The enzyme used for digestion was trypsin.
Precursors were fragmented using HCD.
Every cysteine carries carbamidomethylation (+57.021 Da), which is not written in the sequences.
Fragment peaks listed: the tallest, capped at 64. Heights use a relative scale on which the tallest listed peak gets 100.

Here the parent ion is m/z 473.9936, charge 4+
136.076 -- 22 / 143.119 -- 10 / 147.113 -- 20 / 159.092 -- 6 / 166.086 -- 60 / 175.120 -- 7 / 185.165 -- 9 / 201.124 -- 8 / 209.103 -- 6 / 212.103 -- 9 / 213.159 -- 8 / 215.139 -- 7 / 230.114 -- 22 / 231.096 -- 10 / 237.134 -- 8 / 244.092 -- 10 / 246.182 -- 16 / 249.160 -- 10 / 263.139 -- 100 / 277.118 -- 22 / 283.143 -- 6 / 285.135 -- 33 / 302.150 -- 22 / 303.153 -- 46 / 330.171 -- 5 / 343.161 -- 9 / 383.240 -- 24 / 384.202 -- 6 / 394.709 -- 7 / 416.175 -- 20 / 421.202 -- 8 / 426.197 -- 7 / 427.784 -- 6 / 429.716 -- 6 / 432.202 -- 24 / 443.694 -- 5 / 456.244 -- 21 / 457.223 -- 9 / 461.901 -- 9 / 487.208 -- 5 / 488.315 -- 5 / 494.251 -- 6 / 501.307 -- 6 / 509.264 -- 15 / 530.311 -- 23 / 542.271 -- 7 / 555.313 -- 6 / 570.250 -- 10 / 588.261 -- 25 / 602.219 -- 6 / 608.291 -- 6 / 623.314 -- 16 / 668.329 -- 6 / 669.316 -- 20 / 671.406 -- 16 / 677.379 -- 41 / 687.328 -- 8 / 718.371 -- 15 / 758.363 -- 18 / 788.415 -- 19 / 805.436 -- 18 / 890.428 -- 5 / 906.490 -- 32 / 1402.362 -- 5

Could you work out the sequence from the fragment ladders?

Precursor at m/z 473.9936 and 4+, hence neutral mass 1891.945 Da.

y ions: C-terminus first, starting mass water plus a proton (19.018):
y1 147.113: +128.095 = K
y2 246.182: +99.069 = V
y3 383.240: +137.058 = H
y4 530.311: +147.071 = F
y5 677.379: +147.068 = F
y6 805.436: +128.057 = Q
y7 906.490: +101.054 = T
Whole peptide (MH+) minus the last y ion: 986.46 = residues not identified by this step

We read the b series from the N-terminus, starting from a proton (1.007):
b 416.175: +415.168 = residues not identified by this step
b 487.208: +71.033 = A
b 588.261: +101.053 = T
b 687.328: +99.067 = V
b 758.363: +71.035 = A

Given the precursor mass, the b ion at 758.363 and the y ion at 906.490 break bonds that are 229.11 apart: a gap consistent with Q + T

Result: <gap 415.168>ATVA<gap 229.11>TQFFHVK, incomplete where a mass is shown.

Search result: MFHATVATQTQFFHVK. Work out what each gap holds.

The gap of 415.168 is MFH, calculated 415.168.
The gap of 229.11 is TQ, calculated 229.106.
The whole peptide comes to 1891.940 Da, against 1891.945 measured.

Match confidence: 99%
Annotation: {"y1": 147.11, "y2": 246.18, "y3": 383.24, "int. FHV": 384.20, "y6-NH3^2+": 394.71, "b3": 416.18, "b8-H2O^2+": 421.20, "int. FFH": 432.20, "int. FHAT": 457.22, "b4": 487.21, "y8-NH3^2+": 509.26, "y4": 530.31, "b5-H2O": 570.25, "b5": 588.26, "b6-H2O": 669.32, "y5": 677.38, "b6": 687.33, "b7": 758.36, "y6-NH3": 788.42, "y6": 805.44, "y7": 906.49}